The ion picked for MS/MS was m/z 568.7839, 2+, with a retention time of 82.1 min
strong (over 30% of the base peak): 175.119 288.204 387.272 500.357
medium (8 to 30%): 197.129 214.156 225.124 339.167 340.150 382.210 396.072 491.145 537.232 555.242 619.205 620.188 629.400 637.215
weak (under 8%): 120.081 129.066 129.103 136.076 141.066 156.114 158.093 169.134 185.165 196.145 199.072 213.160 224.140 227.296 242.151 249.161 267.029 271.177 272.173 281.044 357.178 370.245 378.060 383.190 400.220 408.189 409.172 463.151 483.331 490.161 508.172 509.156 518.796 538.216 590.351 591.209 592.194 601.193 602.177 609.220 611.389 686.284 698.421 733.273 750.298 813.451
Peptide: QLDC[+47.9847]ELVIR, probability 45% / QLDC[+47.9847]EIVIR, probability 45%
Mass alone cannot separate the I and L versions.
Identified fragments, assuming the first:
175.12: y1 +R
288.20: y2 +I
387.27: y3 +V
500.36: y4 +L
629.40: y5 +E
242.15: b2 +QL
357.18: b3 +D
508.17: b4 +C[+47.9847]
637.22: b5 +E
750.30: b6 +L
158.09: y1-NH3
271.18: y2-NH3
370.25: y3-NH3
483.33: y4-NH3
611.39: y5-H2O
224.14: b2-H2O
225.12: b2-NH3
339.17: b3-H2O
340.15: b3-NH3
490.16: b4-H2O
491.15: b4-NH3
619.21: b5-H2O
620.19: b5-NH3
733.27: b6-NH3
214.16: a2
609.22: a5
185.17: internal LV-CO
213.16: internal LV
267.03: internal DC[+47.9847]
281.04: internal C[+47.9847]E
378.06: internal DC[+47.9847]E-H2O
396.07: internal DC[+47.9847]E
509.16: internal LDC[+47.9847]E

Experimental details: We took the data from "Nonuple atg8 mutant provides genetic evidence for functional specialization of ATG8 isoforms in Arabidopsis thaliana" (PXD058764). Taxonomy: Arabidopsis thaliana. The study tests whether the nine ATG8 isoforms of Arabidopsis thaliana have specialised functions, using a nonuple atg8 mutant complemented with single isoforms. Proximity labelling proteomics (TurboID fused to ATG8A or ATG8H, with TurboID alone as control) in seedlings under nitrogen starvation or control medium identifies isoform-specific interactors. Sample conditions: strain: Col-0; material: seedlings, 7-day-old; extract: streptavidin pull-down of biotinylated proteins, on-bead trypsin digest. Proteins were subjected to digestion with trypsin. Instrument = Orbitrap Exploris 480; fragmentation = HCD.